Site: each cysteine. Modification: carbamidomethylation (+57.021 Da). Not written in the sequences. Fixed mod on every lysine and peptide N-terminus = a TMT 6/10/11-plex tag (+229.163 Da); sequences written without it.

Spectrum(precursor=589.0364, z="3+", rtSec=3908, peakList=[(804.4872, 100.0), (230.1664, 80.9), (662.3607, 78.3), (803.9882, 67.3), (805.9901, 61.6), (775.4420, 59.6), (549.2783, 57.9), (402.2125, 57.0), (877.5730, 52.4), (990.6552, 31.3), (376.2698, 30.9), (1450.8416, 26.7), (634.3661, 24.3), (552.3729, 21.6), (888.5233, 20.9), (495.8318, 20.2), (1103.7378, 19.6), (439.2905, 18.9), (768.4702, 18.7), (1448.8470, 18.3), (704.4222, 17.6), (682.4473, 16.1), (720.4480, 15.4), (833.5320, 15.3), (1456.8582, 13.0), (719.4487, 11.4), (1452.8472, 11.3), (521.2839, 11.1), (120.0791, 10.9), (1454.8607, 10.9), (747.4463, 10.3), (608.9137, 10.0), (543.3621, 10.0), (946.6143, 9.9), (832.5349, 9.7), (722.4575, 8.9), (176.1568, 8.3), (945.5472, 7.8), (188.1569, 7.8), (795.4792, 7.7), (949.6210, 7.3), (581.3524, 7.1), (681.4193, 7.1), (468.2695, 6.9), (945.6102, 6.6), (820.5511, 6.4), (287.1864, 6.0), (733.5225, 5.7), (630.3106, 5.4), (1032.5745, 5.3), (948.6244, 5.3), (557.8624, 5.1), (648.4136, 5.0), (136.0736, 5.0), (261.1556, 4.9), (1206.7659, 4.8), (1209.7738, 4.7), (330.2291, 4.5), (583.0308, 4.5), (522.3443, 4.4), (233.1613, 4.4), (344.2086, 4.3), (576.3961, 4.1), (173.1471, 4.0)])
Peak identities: 376.2698 -> y1, 733.5225 -> y2, 820.5511 -> y3, 877.5730 -> y4, 439.2905 -> y4²⁺, 990.6552 -> y5, 495.8318 -> y5²⁺, 1103.7378 -> y6, 552.3729 -> y6²⁺, 608.9137 -> y7²⁺, 682.4473 -> y8²⁺, 287.1864 -> b1, 402.2125 -> b2, 549.2783 -> b3, 662.3607 -> b4, 775.4420 -> b5, 888.5233 -> b6, 945.5472 -> b7, 1032.5745 -> b8, 543.3621 -> y6-H2O²⁺, 521.2839 -> a3, 634.3661 -> a4, 747.4463 -> a5, 583.0308 -> parent-H2O³⁺, 233.1613 -> internal-FI-CO, 261.1556 -> internal-FI, 120.0791 -> Imm-F, 230.1664 -> tag ion
Proposed peptides:
  GDFIIIGSKK, confident, 99%
Theoretical neutral mass: 1764.1118 Da
Bonds covered: 9 of 9
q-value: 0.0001
Stretches of unproven order: none

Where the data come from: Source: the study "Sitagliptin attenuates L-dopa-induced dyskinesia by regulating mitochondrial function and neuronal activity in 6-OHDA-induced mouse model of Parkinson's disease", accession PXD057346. The sample under study is from Mus musculus. The sample: run type: fraction series; material: striatum; mixed conditions: vehicle + L-dopa and sitagliptin + L-dopa; fraction: fraction 01. Digestion: trypsin. MS/MS on Orbitrap Exploris 240, fragmentation by HCD.